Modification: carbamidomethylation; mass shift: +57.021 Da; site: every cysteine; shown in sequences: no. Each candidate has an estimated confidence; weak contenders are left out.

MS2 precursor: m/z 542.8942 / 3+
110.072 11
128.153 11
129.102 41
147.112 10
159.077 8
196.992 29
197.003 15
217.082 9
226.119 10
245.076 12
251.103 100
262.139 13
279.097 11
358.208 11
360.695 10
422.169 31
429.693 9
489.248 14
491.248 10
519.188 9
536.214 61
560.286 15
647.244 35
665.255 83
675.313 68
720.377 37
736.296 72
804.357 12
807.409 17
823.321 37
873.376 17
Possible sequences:
#1 KTCVADESAENCDK - 0.99
Modified residues: only the fixed ones
Share of listed intensity explained: 66%
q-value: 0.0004
Source protein: Albumin (ALB, P02768)
Protein positions: 75-88
Taxon: Homo sapiens
Precursor neutral mass: 1625.661 Da
Residues whose order the peaks leave open: K1-V4
Fragment assignments:
  129.102 y1-H2O
  147.112 y1
  159.077 SA internal
  217.082 ES internal
  245.076 DE internal
  262.139 y2
  422.169 y3
  489.248 b4
  519.188 y4-NH3
  536.214 y4
  560.286 b5
  647.244 y5-H2O
  665.255 y5
  675.313 b6
  736.296 y6
  804.357 b7
  823.321 y7
  873.376 b8-H2O

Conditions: Species: Homo sapiens. Sample details: material: sputum. Digestion protease: trypsin. Acquisition was done on Q Exactive HF.